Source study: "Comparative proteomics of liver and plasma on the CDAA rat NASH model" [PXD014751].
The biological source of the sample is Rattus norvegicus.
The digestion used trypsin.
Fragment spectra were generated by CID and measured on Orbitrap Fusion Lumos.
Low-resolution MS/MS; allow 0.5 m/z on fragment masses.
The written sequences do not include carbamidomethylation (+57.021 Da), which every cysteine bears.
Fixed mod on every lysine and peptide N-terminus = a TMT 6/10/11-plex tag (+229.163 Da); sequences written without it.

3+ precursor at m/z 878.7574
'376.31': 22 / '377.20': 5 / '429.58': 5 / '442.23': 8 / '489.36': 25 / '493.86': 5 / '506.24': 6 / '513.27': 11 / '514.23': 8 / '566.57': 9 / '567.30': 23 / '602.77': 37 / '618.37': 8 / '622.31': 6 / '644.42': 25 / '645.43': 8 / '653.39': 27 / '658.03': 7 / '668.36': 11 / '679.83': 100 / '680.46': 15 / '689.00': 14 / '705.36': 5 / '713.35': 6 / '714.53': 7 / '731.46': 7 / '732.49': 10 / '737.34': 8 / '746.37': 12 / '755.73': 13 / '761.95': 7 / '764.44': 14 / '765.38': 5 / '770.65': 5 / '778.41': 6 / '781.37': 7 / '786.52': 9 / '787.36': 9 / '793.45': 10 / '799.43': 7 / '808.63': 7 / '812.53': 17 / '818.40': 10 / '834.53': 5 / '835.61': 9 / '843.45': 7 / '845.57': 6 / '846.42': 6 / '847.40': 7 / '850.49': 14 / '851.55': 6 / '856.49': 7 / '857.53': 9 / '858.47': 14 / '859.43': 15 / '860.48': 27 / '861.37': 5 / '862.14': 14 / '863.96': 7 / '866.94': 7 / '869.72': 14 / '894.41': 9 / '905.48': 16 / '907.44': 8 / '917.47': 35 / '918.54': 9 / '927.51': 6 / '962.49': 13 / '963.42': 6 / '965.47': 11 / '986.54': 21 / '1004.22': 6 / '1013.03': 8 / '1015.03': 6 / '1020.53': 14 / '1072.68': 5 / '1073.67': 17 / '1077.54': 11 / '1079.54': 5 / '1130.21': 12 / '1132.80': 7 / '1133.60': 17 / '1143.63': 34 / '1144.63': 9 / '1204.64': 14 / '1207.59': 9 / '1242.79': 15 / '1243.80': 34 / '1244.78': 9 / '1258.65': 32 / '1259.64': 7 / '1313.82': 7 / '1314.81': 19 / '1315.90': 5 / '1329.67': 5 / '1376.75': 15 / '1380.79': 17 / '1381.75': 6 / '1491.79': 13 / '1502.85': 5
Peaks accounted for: 917.47 = y8, 1143.63 = y10 +PE, 1258.65 = y11 +D, 1329.67 = y12 +A, 787.36 = b5, 858.47 = b6 +A, 986.54 = b7 +Q, 1133.60 = b8 +F, 1204.64 = b9 +A, 602.77 = b9++, 1376.75 = b11 +TA, 689.00 = b11++, 1491.79 = b12 +D, 746.37 = b12++, 859.43 = b14++ +PE, 1013.03 = b17++ +PPL, 1077.54 = b18++ +E, 705.36 = y6-H2O, 679.83 = b11-H2O++, 850.49 = b14-H2O++, 1004.22 = b17-H2O++, 918.54 = y8 isotope, 1144.63 = y10 isotope, 1259.64 = y11 isotope
Interpretation: EIEDAAQFATADPEPPLEELGY
Chance of being right: 90%
Precursor mass error: -3.2 ppm | Explained intensity: 37% | Backbone bonds with an ion: 11 of 21 | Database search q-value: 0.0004 | Peptide ends: one end was not made by the enzyme | Order not fixed by the main ion series: E1-A5, P13-E14, P15-L17, E19-Y22